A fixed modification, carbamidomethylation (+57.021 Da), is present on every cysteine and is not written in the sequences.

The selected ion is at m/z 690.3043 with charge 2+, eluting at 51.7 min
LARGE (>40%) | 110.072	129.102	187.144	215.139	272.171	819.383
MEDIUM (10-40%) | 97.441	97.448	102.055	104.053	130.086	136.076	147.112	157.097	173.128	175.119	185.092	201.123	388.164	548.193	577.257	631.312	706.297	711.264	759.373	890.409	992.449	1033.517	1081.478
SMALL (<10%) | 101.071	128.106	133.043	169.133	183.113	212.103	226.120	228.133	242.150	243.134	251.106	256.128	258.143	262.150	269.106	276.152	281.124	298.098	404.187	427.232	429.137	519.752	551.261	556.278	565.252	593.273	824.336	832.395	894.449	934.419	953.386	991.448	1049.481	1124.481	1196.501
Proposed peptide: SPNKEIYCHMT [99%]
Formula: C58H90N16O19S2; Theoretical neutral mass: 1378.6010 Da; Precursor mass error: -5.0 ppm; Share of listed intensity explained: 34%; Observed mass: 1378.594 Da; Termini: one end was not made by the enzyme; Order not fixed by the main ion series: S1-P2, M10-T11
Annotation: 251.106 y2, 388.164 y3, 548.193 y4, 711.264 y5, 824.336 y6, 953.386 y7, 1081.478 y8, 185.092 b2, 427.232 b4, 556.278 b5, 992.449 b8, 565.252 b9^2+, 102.055 y1-H2O, 281.124 b3-H2O, 157.097 a2, 429.137 internal CHM, 104.053 Imm-M, 110.072 Imm-H, 133.043 Imm-C(cam), 136.076 Imm-Y

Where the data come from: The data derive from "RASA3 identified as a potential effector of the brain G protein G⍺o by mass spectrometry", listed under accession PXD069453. Sample from Mus musculus. Sample conditions: material: whole brain lysate immunoprecipitate; treatment: anti-Gαo IP, GDP; dose: 100 µM nucleotide; extract: gel plug in-gel tryptic digest. Digestion of the proteins employed trypsin. Instrument: Q Exactive Plus; fragmentation: HCD.